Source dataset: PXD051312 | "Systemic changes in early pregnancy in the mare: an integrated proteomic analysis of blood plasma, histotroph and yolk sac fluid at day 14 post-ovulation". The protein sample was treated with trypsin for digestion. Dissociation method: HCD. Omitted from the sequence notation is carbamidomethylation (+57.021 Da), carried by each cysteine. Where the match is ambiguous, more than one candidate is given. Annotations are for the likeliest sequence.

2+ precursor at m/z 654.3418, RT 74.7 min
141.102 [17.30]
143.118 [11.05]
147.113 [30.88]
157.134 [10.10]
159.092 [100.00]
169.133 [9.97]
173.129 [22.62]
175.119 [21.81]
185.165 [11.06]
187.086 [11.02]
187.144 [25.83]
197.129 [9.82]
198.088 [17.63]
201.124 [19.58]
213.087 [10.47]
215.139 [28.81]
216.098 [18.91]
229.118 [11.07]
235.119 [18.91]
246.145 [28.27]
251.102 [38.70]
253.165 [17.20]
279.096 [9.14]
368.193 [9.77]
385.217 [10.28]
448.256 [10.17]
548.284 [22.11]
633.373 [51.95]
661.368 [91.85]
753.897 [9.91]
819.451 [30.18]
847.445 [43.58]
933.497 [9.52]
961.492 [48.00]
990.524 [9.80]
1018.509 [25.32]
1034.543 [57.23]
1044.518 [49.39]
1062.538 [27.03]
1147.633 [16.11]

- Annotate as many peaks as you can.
  246.145: y2 +LN; 385.217: b3 +LRD; 548.284: b4 +Y; 661.368: b5 +I; 847.445: b6 +W; 961.492: b7 +N; 1062.538: b8 +T; 229.118: y2-17; 253.165: b2-17; 368.193: b3-17; 1044.518: b8-18; 633.373: a5; 819.451: a6; 933.497: a7; 1034.543: a8; 187.144: TL-28 internal; 197.129: TL-18 internal; 198.088: NT-18 internal; 215.139: TL internal; 216.098: NT internal; 251.102: DY-28 internal; 279.096: DY internal; 159.092: imm W

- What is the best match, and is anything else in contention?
  1) LRDYIWNTLN, 99%